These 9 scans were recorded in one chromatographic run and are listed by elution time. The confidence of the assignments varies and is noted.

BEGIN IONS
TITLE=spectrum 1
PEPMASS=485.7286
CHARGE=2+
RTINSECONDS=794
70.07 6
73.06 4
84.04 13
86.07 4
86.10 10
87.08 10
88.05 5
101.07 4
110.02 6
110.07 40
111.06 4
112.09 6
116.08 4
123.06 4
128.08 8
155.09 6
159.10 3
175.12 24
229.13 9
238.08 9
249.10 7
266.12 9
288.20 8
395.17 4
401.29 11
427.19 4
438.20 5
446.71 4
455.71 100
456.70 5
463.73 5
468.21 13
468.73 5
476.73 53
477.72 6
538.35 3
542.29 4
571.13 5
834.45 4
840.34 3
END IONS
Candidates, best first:
  HQEHILR plus a calcium ion in place of two protons (+37.947 Da), site not determined [high, 90%]
Assignments: 84.04 [Imm-Q-NH3]; 86.10 [Imm-L/I]; 101.07 [Imm-Q]; 110.07 [Imm-H]; 112.09 [Imm-R-NH3]; 175.12 [y1]; 249.10 [b2-NH3]; 266.12 [b2]; 288.20 [y2]; 401.29 [y3]; 476.73 [p-H2O++]; 538.35 [y4]

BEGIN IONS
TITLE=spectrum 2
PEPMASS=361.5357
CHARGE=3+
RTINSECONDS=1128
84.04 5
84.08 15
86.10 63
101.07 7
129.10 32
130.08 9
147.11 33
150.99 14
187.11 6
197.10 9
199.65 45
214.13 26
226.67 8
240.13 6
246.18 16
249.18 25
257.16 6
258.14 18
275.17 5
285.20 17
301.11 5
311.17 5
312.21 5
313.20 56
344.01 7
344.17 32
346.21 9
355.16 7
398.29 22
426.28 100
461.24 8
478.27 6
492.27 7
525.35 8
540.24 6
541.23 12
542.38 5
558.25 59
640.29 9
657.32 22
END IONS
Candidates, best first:
  GRVLVN(-17.03)DAQK [moderate, 75%]
Assignments: 84.04 [Imm-Q-NH3]; 84.08 [Imm-K-NH3]; 86.10 [Imm-L/I]; 101.07 [Imm-Q]; 130.08 [y1-NH3]; 147.11 [y1]; 197.10 [b2-NH3]; 214.13 [b2]; 257.16 [y2-H2O]; 258.14 [y2-NH3]; 275.17 [y2]; 285.20 [a3]; 313.20 [b3]; 346.21 [y3]; 398.29 [a4]; 426.28 [b4]; 461.24 [y4]; 525.35 [b5]; 540.24 [y5-H2O]; 541.23 [y5-NH3]; 558.25 [y5]; 640.29 [y6-NH3]; 657.32 [y6]

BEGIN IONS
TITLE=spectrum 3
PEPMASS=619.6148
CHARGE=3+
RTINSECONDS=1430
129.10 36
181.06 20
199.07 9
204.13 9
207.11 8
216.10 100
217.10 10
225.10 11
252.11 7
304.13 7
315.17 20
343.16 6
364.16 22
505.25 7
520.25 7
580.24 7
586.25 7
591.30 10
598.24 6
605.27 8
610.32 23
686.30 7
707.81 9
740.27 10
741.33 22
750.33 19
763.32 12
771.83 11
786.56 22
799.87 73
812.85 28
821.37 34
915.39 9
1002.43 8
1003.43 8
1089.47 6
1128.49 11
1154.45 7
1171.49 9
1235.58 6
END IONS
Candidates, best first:
  SQVQDKPYK(+43.01)C(+57.02)TDC(+57.02)GK [high, 85%]
Modifications: carbamylation on K9, carbamidomethylation on C10 and carbamidomethylation on C13
Assignments: 129.10 [y1-H2O]; 199.07 [b2-NH3]; 204.13 [y2]; 216.10 [b2]; 315.17 [b3]; 364.16 [y3]; 580.24 [y5]; 586.25 [y9++]; 707.81 [y11++]; 740.27 [y6]; 763.32 [y12-NH3++]; 771.83 [y12++]; 812.85 [y13-NH3++]; 821.37 [y13++]; 1171.49 [y9]

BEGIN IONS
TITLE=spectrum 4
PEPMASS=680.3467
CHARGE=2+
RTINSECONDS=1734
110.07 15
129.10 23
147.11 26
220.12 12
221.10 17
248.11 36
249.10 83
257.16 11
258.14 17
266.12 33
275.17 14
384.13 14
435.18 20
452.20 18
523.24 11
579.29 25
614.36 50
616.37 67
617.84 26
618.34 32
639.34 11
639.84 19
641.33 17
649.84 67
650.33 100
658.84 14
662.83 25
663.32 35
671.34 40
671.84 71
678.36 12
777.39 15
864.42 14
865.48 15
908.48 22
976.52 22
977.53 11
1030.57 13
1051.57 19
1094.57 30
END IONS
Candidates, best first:
  QHWTM(+15.99)TK(+43.01)IQK [low, 40%]
Assignments: 110.07 [Imm-H]; 129.10 [y1-H2O]; 147.11 [y1]; 248.11 [b2-H2O]; 249.10 [b2-NH3]; 257.16 [y2-H2O]; 258.14 [y2-NH3]; 266.12 [b2]; 275.17 [y2]; 435.18 [b3-NH3]; 452.20 [b3]; 671.34 [p-H2O++]; 671.84 [p-NH3++]; 908.48 [y7]; 1030.57 [y8-CH4SO]; 1094.57 [y8]

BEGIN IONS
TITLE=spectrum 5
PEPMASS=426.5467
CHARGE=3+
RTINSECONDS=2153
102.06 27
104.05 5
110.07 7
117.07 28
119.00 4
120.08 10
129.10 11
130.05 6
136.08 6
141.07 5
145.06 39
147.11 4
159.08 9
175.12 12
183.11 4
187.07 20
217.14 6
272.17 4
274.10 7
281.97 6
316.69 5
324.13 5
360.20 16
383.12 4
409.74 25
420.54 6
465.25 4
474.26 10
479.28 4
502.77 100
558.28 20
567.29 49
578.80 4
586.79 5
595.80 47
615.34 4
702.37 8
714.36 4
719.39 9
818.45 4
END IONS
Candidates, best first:
  SGEGEVS(+27.99)GLMRK [low, 45%]
Assignments: 102.06 [Imm-E]; 104.05 [Imm-M]; 117.07 [a2]; 129.10 [y1-H2O]; 145.06 [b2]; 147.11 [y1]; 159.08 [internal GE-CO]; 187.07 [internal GE]; 274.10 [b3]; 360.20 [y6++]; 409.74 [y7++]; 420.54 [p-H2O+++]; 465.25 [y8-H2O++]; 474.26 [y8++]; 502.77 [y9++]; 558.28 [y10-H2O++]; 567.29 [y10++]; 586.79 [y11-H2O++]; 595.80 [y11++]; 702.37 [y6-NH3]; 719.39 [y6]; 818.45 [y7]

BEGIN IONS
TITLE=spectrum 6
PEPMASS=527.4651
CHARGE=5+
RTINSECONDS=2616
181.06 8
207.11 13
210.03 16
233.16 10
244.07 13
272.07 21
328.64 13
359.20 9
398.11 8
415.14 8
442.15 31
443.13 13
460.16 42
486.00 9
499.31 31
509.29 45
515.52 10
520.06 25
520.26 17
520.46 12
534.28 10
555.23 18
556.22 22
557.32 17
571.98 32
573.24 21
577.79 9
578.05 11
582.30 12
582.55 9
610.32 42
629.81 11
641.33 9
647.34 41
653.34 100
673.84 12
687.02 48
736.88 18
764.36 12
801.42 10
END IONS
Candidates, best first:
  QC(+57.02)GNLTEDLKTIKQTHSQELC(+57.02)K picked at isotope +2 [high, 90%]
Modifications: carbamidomethylation on C2 and carbamidomethylation on C21
Assignments: 272.07 [b2-NH3]; 442.15 [b4-H2O]; 443.13 [b4-NH3]; 460.16 [b4]; 534.28 [y13+++]; 555.23 [b5-H2O]; 556.22 [b5-NH3]; 571.98 [y14+++]; 573.24 [b5]; 610.32 [y15+++]; 629.81 [y10++]; 653.34 [y16+++]; 687.02 [y17+++]; 736.88 [y12++]; 764.36 [y6]

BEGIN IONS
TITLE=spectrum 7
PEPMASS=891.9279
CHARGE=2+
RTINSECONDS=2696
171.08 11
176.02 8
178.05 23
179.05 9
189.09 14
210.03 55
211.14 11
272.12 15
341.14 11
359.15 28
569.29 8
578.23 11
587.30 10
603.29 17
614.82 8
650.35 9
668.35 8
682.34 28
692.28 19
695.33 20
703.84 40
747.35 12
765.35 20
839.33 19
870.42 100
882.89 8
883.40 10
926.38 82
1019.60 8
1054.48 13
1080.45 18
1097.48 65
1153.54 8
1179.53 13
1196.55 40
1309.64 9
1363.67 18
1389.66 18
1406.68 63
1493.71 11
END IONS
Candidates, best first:
  TSTSPIVK(+43.01)SFNRNEC(+57.02) [high, 90%]
Modifications: carbamylation on K8 and carbamidomethylation on C15
Assignments: 171.08 [b2-H2O]; 179.05 [y1]; 189.09 [b2]; 211.14 [internal PI]; 272.12 [b3-H2O]; 359.15 [b4-H2O]; 569.29 [b6-H2O]; 578.23 [y4]; 587.30 [b6]; 668.35 [b7-H2O]; 692.28 [y5]; 695.33 [y11-NH3++]; 703.84 [y11++]; 747.35 [y12++]; 839.33 [y6]; 883.40 [p-NH3++]; 926.38 [y7]; 1080.45 [y8-NH3]; 1097.48 [y8]; 1179.53 [y9-NH3]; 1196.55 [y9]; 1309.64 [y10]; 1389.66 [y11-NH3]; 1406.68 [y11]; 1493.71 [y12]

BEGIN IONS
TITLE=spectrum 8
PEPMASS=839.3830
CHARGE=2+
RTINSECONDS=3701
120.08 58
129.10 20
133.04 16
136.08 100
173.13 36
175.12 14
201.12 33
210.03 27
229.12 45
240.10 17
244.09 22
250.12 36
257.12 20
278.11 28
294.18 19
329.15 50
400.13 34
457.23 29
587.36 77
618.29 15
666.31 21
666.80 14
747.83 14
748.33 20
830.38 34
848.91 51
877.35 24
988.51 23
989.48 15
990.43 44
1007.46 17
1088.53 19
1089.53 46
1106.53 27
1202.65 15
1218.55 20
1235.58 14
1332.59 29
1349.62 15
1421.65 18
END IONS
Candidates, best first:
  QQC(+57.02)FSKDIVENYF [high, 85%]
Modifications: carbamidomethylation on C3
Peptide ends: one end was not made by the enzyme
Assignments: 120.08 [Imm-F]; 133.04 [Imm-C(cam)]; 136.08 [Imm-Y]; 201.12 [internal DI-CO]; 229.12 [internal DI]; 240.10 [b2-NH3]; 244.09 [internal EN]; 250.12 [internal NY-CO]; 257.12 [b2]; 278.11 [internal NY]; 329.15 [y2]; 400.13 [b3-NH3]; 457.23 [internal DIVE]; 618.29 [b10++]; 666.31 [b11-H2O++]; 666.80 [b11-NH3++]; 747.83 [b12-H2O++]; 748.33 [b12-NH3++]; 830.38 [p-H2O++]; 877.35 [b7-NH3]; 990.43 [b8-NH3]; 1007.46 [b8]; 1088.53 [b9-H2O]; 1106.53 [b9]; 1218.55 [b10-NH3]; 1235.58 [b10]; 1332.59 [b11-NH3]; 1349.62 [b11]; 1421.65 [y11]

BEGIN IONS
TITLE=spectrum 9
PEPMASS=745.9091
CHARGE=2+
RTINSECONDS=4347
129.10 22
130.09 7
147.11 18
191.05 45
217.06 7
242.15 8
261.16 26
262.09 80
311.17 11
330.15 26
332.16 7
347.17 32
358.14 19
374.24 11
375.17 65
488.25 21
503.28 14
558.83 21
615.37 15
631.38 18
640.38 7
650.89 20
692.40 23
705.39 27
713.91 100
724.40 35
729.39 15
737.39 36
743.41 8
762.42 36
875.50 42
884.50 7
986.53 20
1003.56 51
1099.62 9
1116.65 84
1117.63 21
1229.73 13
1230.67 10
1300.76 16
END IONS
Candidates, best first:
  (+43.01)-M(+15.99)AILQIMKELNK [high, 90%]
Modifications: carbamylation on the N-terminus and oxidation on M1
Assignments: 129.10 [y1-H2O]; 130.09 [y1-NH3]; 147.11 [y1]; 191.05 [b1]; 242.15 [internal LQ]; 261.16 [y2]; 262.09 [b2]; 311.17 [b3-CH4SO]; 347.17 [a3]; 374.24 [y3]; 375.17 [b3]; 488.25 [b4]; 503.28 [y4]; 558.83 [y9++]; 615.37 [y10++]; 631.38 [y5]; 650.89 [y11++]; 713.91 [p-CH4SO++]; 729.39 [b6]; 737.39 [p-NH3++]; 762.42 [y6]; 875.50 [y7]; 986.53 [y8-NH3]; 1003.56 [y8]; 1099.62 [y9-NH3]; 1116.65 [y9]; 1229.73 [y10]; 1300.76 [y11]

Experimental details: Sample species: Homo sapiens. Sample details: strain: HEK293T; material: cells; genotype: FLAG-KAP1 overexpression. The proteins underwent trypsin digestion. The instrument was Q Exactive, and the fragmentation method was HCD.